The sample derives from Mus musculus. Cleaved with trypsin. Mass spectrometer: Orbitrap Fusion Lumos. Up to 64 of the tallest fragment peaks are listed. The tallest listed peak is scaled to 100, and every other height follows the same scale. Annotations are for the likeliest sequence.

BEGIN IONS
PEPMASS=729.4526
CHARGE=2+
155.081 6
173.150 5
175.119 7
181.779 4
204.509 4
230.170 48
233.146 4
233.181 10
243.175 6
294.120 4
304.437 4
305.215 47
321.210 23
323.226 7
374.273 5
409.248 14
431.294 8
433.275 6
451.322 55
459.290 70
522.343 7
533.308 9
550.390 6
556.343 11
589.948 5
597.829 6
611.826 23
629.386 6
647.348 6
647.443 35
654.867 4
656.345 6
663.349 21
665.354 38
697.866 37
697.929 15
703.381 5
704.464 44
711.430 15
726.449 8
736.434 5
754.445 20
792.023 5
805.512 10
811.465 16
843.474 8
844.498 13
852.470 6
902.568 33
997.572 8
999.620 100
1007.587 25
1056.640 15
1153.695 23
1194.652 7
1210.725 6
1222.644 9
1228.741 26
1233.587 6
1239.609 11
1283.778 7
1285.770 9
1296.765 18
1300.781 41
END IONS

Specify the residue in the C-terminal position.
That is lysine (K).

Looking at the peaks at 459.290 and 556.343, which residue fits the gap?
Here the gap is 97.053, a match for proline (P) with its residue mass of 97.053.

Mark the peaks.
155.081: internal-GP
305.215: intact tag
374.273: a1
431.294: a2
451.322: y1
459.290: b2
550.390: y2
556.343: b3
647.443: y3
704.464: y4
726.449: a5
736.434: b5-H2O
754.445: b5
805.512: y5
811.465: b6
902.568: y6
999.620: y7
1007.587: b8
1056.640: y8

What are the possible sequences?
1) [TMTpro]-PGPPTGPVK[TMTpro] (0.99)

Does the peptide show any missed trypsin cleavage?
None were missed.